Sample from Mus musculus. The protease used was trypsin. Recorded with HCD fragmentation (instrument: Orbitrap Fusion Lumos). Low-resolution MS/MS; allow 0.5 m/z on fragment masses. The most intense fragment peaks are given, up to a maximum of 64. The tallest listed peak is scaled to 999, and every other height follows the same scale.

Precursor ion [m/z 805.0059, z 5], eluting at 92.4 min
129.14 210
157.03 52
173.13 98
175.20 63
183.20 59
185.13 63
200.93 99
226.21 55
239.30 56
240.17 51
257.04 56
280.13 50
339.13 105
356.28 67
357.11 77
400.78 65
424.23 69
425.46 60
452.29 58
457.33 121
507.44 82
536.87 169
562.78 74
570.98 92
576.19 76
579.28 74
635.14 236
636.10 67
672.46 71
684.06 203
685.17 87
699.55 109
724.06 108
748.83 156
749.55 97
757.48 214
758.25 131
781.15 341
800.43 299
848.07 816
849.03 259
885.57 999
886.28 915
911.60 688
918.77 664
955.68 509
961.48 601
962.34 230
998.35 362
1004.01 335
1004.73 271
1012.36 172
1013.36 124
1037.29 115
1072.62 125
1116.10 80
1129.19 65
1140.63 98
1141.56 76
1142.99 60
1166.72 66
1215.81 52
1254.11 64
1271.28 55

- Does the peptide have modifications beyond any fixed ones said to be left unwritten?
  No, nothing to report.

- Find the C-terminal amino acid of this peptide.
  R (arginine).

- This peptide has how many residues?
  Its length is 34 residues.

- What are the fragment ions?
  175.20 y1, 699.55 y10++, 724.06 y17+++, 781.15 y19+++, 1271.28 y21++, 848.07 y21+++, 885.57 y22+++, 918.77 y23+++, 961.48 y24+++, 1004.01 y25+++, 226.21 b2, 457.33 b8++, 1012.36 b9, 1140.63 b10, 570.98 b10++, 635.14 b11++, 424.23 b4-H2O, 800.43 y5 or b7, 1141.56 b10 13C

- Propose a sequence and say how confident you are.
  KPSETQELVQQVLSLATQDSDNPDLRDRGYIYWR (98%)

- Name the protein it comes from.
  AP-2 complex subunit beta (Ap2b1, Q9DBG3), residues 495 to 528.

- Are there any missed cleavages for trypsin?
  The number of missed sites is 2: after R26 and R28.